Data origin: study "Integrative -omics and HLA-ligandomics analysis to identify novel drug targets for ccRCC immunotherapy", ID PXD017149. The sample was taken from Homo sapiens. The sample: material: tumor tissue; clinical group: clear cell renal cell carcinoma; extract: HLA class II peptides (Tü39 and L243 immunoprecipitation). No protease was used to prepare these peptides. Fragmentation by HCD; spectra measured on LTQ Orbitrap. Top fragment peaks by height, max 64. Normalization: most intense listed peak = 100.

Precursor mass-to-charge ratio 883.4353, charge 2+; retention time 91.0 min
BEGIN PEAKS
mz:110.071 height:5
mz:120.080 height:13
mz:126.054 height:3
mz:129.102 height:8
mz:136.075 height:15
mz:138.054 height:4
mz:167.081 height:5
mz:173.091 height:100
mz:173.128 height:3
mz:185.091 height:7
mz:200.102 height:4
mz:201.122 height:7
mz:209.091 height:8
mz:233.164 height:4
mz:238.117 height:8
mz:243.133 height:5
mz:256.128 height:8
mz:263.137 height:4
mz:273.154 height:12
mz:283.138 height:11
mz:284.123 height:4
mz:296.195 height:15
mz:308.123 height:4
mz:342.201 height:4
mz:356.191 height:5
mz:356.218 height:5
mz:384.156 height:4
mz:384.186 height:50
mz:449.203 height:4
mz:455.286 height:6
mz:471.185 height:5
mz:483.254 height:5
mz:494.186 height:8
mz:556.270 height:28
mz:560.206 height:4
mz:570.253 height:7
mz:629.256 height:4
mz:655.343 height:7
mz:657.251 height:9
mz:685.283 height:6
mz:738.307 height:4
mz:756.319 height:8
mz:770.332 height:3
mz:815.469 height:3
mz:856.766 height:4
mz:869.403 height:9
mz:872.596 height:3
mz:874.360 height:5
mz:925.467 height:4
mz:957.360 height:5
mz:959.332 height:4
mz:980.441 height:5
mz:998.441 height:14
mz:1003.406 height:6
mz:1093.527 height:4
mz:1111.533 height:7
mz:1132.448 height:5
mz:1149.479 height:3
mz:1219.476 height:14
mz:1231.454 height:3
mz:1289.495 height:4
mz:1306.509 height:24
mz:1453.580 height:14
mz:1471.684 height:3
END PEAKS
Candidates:
1) ADSGYYVLELVPSAQPG: 99%
Molecular formula: C80H120N18O27 | Precursor mass error: -0.6 ppm | Share of listed intensity explained: 57% | Neutral mass: 1764.856 Da
Ion assignments: 173.09 = y2; 556.27 = y6; 655.34 = y7; 494.19 = b5; 657.25 = b6; 756.32 = b7; 869.40 = b8; 998.44 = b9; 1111.53 = b10; 283.14 = y3-18; 284.12 = y3-17; 738.31 = b7-18; 980.44 = b9-18; 1093.53 = b10-18; 629.26 = a6; 238.12 = int(PSA-18); 256.13 = int(PSA); 308.12 = int(SGY); 342.20 = int(VLE); 356.22 = int(LEL); 384.16 = int(GYY); 384.19 = int(PSAQ); 455.29 = int(VLEL); 471.19 = int(SGYY); 136.08 = imm. Y